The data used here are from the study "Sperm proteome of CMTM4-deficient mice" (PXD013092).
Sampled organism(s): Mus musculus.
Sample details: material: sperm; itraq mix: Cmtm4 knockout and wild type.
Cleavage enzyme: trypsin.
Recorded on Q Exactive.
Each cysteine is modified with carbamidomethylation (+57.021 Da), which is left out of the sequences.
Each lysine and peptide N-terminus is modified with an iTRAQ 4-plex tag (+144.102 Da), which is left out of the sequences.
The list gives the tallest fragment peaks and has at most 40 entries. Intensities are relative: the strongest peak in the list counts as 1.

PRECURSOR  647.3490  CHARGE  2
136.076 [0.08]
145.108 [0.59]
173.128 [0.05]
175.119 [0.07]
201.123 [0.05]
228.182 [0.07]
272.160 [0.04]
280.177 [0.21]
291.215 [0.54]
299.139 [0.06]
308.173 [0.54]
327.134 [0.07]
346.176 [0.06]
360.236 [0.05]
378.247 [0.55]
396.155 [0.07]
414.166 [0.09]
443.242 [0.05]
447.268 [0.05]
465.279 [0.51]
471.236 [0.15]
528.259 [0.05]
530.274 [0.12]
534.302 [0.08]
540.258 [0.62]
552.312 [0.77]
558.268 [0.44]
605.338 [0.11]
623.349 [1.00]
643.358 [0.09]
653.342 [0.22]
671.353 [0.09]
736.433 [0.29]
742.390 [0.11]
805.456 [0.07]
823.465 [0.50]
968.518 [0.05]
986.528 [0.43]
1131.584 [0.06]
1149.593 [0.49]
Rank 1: YYSIASSSK, near certain
Modified residues: only the fixed ones
Precursor error: -1.7 ppm
Explained intensity: 89%
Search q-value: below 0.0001
Protein's organism: Mus musculus
Precursor neutral mass: 1292.683 Da
Order taken from the database: none
Annotated peaks:
291.215 y1
378.247 y2
465.279 y3
552.312 y4
623.349 y5
736.433 y6
823.465 y7
986.528 y8
308.173 b1
471.236 b2
558.268 b3
671.353 b4
742.390 b5
360.236 y2-H2O
447.268 y3-H2O
534.302 y4-H2O
605.338 y5-H2O
805.456 y7-H2O
968.518 y8-H2O
540.258 b3-H2O
653.342 b4-H2O
280.177 a1
443.242 a2
530.274 a3
643.358 a4
173.128 internal SI-CO
201.123 internal SI
272.160 internal SIA
136.076 Y immonium
145.108 cleaved tag